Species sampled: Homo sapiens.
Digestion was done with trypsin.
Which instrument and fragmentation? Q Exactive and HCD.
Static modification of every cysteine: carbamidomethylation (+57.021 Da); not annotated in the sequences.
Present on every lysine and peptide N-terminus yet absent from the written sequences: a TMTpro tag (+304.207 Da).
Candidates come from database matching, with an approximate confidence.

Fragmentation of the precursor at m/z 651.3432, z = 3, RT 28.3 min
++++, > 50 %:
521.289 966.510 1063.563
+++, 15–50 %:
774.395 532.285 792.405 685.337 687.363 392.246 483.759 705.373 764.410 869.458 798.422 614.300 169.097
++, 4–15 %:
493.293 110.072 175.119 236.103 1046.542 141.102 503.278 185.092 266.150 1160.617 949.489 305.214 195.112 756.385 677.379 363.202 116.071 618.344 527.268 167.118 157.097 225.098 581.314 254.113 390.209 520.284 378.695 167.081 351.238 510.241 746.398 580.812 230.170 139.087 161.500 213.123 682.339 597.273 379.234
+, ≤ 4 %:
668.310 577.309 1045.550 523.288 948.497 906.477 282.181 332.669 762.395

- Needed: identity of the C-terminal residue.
  Arginine [R].

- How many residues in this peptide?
  The peptide has 16 residues.

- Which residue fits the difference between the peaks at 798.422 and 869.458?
  For a gap of 71.036, the match is alanine (A), with residue mass 71.037.

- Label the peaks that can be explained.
  y1 = 175.119 | y3 = 390.209 | y4 = 527.268 | y5 = 614.300 | y6 = 685.337 | y7 = 798.422 | y8 = 869.458 | y9 = 966.510 | y9²⁺ = 483.759 | y10 = 1063.563 | y10²⁺ = 532.285 | y11 = 1160.617 | y11²⁺ = 580.812 | b1 = 392.246 | b2 = 521.289 | b3 = 618.344 | b4 = 705.373 | b5 = 792.405 | y4-NH3 = 510.241 | y5-NH3 = 597.273 | y6-NH3 = 668.310 | y9-H2O = 948.497 | y9-NH3 = 949.489 | y10-H2O = 1045.550 | y10-NH3 = 1046.542 | b2-H2O = 503.278 | b4-H2O = 687.363 | b5-H2O = 774.395 | a2 = 493.293 | a4 = 677.379 | a5 = 764.410 | PA-CO internal = 141.102 | PS-CO internal = 157.097 | PS-H2O internal = 167.081 | PP-CO internal = 167.118 | PA internal = 169.097 | PS internal = 185.092 | PP internal = 195.112 | SH internal = 225.098 | PPA internal = 266.150 | PAI internal = 282.181 | PPPA internal = 363.202 | PPAI internal = 379.234 | PAIASH internal = 577.309 | immonium H = 110.072 | tag ion = 305.214 | y11²⁺ isotope = 581.314

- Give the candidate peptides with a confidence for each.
  SEPSSPPPAIASHSQR
Posterior probability: 99%

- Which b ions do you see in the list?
  b1, b2, b3, b4 and b5.

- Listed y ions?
  y1, y3, y4, y5, y6, y7, y8, y9, y10 and y11.